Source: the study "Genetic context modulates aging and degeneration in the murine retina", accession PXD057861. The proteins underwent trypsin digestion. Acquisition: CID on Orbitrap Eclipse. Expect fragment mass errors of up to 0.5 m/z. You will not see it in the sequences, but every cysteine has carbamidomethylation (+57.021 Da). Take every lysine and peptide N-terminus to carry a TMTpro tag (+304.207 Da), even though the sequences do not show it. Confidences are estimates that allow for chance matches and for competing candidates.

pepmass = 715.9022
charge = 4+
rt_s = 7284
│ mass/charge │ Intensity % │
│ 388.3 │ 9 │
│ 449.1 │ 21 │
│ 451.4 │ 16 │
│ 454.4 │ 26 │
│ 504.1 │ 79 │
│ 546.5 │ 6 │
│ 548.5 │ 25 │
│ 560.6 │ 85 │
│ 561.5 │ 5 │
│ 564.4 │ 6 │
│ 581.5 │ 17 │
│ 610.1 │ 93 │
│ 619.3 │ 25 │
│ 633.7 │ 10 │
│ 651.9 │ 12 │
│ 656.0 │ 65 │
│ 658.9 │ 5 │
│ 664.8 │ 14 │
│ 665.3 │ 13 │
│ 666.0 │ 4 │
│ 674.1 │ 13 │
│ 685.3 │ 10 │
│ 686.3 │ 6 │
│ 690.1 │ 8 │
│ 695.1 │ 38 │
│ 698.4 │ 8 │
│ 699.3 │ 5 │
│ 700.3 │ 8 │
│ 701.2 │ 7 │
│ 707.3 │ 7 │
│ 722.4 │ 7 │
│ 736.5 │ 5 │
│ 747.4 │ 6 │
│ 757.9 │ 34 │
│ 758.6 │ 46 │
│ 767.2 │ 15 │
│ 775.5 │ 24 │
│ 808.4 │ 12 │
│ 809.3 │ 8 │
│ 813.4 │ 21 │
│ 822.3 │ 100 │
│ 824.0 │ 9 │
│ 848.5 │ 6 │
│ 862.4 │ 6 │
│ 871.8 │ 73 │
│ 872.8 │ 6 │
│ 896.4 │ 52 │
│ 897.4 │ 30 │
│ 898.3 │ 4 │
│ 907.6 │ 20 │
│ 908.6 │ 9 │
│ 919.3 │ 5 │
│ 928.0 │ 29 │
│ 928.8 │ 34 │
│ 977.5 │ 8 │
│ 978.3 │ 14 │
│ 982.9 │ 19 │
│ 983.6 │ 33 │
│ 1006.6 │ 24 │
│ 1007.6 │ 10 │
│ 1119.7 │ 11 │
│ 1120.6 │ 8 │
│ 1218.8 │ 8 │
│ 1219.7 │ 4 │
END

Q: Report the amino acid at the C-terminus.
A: Arginine, symbol R.

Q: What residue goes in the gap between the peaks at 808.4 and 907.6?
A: Spacing 99.2 -> valine (V), residue mass 99.1.

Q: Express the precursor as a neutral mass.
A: Result 2859.580 Da; calc: (m/z − 1.00728) × 4.

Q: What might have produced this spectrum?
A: QLFDVVIVQADKPNFFTDR, 99%

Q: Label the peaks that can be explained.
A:
546.5	b2
548.5	y11^3+
560.6	b7^2+
581.5	y12^3+
610.1	b8^2+
619.3	y13^3+
664.8	y8^2+ or b9-H2O^2+
674.1	b9^2+
685.3	y5
722.4	y9^2+
757.9	y10^2+
767.2	b11^2+
808.4	b4
809.3	b4 13C
822.3	y11^2+
871.8	y12^2+
896.4	y7
897.4	y7 13C
907.6	b5
908.6	b5 13C
928.0	y13^2+
977.5	y14^2+
1006.6	b6
1007.6	b6 13C
1119.7	b7
1120.6	b7 13C
1218.8	b8
1219.7	b8 13C

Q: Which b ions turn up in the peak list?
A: b2, b4, b5, b6, b7, b8, b9 and b11.